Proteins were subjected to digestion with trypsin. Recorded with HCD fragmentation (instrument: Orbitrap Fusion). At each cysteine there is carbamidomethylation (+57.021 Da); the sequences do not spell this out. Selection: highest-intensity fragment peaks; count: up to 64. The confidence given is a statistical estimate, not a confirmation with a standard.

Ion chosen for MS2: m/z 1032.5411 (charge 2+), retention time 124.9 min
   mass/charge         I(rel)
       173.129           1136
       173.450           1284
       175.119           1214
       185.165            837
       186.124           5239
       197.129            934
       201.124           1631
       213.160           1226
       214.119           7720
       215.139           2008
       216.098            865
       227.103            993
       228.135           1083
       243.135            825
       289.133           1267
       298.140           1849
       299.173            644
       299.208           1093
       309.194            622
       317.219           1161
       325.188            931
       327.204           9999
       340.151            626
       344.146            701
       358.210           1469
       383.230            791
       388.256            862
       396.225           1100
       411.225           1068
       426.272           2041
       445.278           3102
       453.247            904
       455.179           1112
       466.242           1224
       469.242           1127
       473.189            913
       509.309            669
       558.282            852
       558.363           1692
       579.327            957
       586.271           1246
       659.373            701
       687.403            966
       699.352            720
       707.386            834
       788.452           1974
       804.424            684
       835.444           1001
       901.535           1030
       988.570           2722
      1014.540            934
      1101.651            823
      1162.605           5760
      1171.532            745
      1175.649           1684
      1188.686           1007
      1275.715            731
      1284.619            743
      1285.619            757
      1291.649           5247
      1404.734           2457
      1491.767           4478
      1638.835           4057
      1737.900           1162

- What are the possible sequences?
  NVLVFSLEMPVQQLYQR (highly likely)

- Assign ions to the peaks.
  173.129: internal SL-CO | 175.119: y1 | 185.165: internal VL-CO | 186.124: a2 | 197.129: internal PV | 201.124: internal SL | 213.160: internal VL | 214.119: b2 | 215.139: internal LE-CO | 228.135: internal VQ | 243.135: internal LE | 299.208: a3 | 309.194: b3-H2O | 325.188: internal PVQ | 327.204: b3 | 426.272: b4 | 453.247: internal PVQQ | 466.242: y3 | 579.327: y4 | 707.386: y5 | 835.444: y6 | 1014.540: y8-NH3 | 1162.605: y9 | 1291.649: y10 | 1404.734: y11 | 1491.767: y12 | 1638.835: y13 | 1737.900: y14

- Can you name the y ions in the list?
  y1, y3, y4, y5, y6, y9, y10, y11, y12, y13 and y14.